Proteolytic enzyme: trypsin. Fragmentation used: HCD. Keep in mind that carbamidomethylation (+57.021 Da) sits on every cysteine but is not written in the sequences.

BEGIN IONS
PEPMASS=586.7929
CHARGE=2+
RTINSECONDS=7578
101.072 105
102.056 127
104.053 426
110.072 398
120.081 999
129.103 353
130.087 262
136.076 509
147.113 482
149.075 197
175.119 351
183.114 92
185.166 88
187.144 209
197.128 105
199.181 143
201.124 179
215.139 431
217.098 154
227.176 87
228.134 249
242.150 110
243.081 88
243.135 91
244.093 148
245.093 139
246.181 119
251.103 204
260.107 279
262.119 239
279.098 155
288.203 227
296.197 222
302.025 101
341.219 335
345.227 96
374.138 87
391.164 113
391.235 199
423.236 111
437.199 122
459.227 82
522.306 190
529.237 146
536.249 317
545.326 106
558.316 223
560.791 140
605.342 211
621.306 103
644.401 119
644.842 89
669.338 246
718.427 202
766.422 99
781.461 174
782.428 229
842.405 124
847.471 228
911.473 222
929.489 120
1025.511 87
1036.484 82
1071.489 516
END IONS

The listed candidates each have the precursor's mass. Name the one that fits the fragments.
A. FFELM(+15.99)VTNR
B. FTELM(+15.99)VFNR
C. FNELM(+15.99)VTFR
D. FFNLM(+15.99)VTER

C = FNELM(+15.99)VTFR. b and y ions with a match: 2 for A, 2 for B, 9 for C and 2 for D.

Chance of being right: 99%
Identified fragments: E immonium (102.056), M immonium (104.053), F immonium (120.081), y1 (175.119), b2-NH3 (245.093), b2 (262.119), b3-NH3 (374.138), b3 (391.164), y3 (423.236), y4 (522.306), y5-CH4SO (605.342), y5 (669.338), y6-CH4SO (718.427), y6 (782.428), y7-CH4SO (847.471), y7 (911.473), y8 (1025.511)